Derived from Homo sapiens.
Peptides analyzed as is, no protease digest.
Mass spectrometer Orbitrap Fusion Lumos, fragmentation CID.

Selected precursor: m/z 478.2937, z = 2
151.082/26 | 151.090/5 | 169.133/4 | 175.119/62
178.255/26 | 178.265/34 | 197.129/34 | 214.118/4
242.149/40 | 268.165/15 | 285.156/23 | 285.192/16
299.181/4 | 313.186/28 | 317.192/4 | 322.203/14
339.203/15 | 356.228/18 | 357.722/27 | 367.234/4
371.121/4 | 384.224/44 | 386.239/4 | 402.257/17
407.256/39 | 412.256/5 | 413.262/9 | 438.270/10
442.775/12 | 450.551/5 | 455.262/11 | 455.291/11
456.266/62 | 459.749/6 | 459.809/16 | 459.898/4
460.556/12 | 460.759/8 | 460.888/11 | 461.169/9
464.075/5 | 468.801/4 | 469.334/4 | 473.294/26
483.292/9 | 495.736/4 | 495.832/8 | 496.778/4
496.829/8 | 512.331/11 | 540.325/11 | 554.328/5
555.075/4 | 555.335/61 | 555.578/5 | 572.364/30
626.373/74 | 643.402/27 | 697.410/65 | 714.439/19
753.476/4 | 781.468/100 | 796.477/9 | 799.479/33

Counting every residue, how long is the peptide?
Peptide length = 10 residues.

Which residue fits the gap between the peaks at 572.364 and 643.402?
A gap of 71.038 fits alanine (A), residue mass 71.037.

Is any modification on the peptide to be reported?
Nope.

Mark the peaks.
y1 175.119 | y3 402.257 | y4 473.294 | y5 572.364 | y6 643.402 | y6(2+) 322.203 | y7 714.439 | y7(2+) 357.722 | y8(2+) 407.256 | y9(2+) 442.775 | b3 242.149 | b4 313.186 | b5 384.224 | b6 483.292 | b7 554.328 | b9 781.468 | y4-17 456.266 | y5-17 555.335 | y6-17 626.373 | y7-17 697.410 | y8-17 796.477 | a4 285.192 | a5 356.228 | a9 753.476 | internal AAR 299.181

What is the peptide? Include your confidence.
AAVAAVAARR - firm